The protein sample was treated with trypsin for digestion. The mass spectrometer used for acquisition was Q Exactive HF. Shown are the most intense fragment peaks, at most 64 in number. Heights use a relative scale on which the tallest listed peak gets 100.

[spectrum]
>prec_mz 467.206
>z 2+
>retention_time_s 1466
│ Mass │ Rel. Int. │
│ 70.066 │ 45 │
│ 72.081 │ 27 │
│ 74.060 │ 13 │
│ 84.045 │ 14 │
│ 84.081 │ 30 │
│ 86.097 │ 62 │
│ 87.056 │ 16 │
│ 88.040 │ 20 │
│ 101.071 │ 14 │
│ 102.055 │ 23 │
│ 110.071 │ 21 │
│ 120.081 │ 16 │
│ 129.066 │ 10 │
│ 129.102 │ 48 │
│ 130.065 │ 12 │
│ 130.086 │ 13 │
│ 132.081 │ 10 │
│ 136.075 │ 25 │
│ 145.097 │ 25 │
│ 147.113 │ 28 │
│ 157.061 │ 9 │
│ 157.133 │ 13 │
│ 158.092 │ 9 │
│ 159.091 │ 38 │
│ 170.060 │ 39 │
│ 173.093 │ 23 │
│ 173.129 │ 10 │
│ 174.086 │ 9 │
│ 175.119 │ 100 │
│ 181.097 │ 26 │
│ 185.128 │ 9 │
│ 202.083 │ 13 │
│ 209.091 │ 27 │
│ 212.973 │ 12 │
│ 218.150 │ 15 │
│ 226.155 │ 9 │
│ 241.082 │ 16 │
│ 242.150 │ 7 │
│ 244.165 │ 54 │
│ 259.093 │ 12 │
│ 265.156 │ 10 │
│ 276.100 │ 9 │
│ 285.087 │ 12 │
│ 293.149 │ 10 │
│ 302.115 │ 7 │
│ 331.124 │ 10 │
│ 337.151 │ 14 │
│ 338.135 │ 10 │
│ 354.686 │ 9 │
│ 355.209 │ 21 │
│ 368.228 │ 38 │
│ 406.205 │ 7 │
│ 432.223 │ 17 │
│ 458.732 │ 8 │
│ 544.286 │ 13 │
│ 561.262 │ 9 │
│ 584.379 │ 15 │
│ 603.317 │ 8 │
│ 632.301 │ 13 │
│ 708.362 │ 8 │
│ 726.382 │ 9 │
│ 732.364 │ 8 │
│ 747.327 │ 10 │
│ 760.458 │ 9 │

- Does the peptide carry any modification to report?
  None.

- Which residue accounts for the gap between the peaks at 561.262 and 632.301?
  It works out to 71.039, which fits alanine (A) (residue mass 71.037).

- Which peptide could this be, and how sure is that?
  WDAEAADR [0.99]

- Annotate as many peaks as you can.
  84.05 Imm-E-H2O
88.04 Imm-D
102.06 Imm-E
158.09 y1-NH3
159.09 Imm-W
175.12 y1
302.12 b2
432.22 y4
561.26 y5
632.30 y6
747.33 y7

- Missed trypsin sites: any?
  The peptide contains none.

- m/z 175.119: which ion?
  Identity of m/z 175.119: y1 - the last residue (R), charge 1+.

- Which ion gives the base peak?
  Ion y1 is the peak at m/z 175.119: the last residue (R), charge 1+.